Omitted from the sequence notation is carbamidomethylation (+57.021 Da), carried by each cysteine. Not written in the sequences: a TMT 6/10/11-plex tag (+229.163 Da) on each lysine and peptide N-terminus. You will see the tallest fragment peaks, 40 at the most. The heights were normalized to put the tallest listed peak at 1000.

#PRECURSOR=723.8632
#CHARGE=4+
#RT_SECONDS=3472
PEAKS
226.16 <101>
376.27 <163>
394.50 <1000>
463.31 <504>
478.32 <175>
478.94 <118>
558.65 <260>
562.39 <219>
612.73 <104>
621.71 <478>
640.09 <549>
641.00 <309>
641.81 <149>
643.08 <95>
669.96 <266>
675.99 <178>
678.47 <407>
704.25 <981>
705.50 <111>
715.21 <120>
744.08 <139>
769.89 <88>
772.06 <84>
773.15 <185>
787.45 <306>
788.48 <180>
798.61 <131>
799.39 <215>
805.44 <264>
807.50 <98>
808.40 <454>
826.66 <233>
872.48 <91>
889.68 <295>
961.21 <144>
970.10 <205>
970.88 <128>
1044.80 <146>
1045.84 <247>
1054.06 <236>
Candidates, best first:
1. LLDGDEGPNTGGMGAYCPAPQVSK [90%]
Modifications: only the fixed ones | Chemical formula: C118[13C]8H200N30[15N]2O41S2 | Bond coverage: 11 of 23 | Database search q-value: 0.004 | Source protein: Trifunctional purine biosynthetic protein adenosine-3 (Gart, Q64737) | Location: 221-244 | Organism: Mus musculus | Neutral mass: 2891.424 Da | Order taken from the database: L1-E6, G7-T10, G14-A15, P18-A19, P20-Q21
Ions assigned: 376.27 is y1 | 394.50 is y5 2+ | 463.31 is y2 | 478.32 is y7 2+ | 558.65 is y8 2+ | 562.39 is y3 | 640.09 is y9 2+ | 678.47 is b12 2+ | 704.25 is y11 2+ | 744.08 is b13 2+ | 769.89 is y12 2+ | 787.45 is y5 | 788.48 is y5 isotope | 826.66 is y14 2+ | 872.48 is b6 | 889.68 is b16 2+

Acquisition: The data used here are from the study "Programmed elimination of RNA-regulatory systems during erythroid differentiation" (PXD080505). The study's record names Homo sapiens and Mus musculus. The study asks how the CTLH (GID) ubiquitin ligase complex, directed by YPEL5, eliminates RNA-regulatory proteins during late erythropoiesis. These runs are the 12 basic reversed-phase fractions of one TMT-multiplexed proteomics experiment on sorted blood reticulocytes, apparently comparing mice deficient in UBE2H or MAEA (CTLH pathway components) with controls. Recorded for this sample: material: sorted blood reticulocytes; method: TMT multiplexed, SPS-MS3 with FAIMS; fraction: BPRP fraction 03. The digestion used trypsin. Note that fragmentation was by CID. Fragment masses are of low resolution, good to about 0.5 m/z.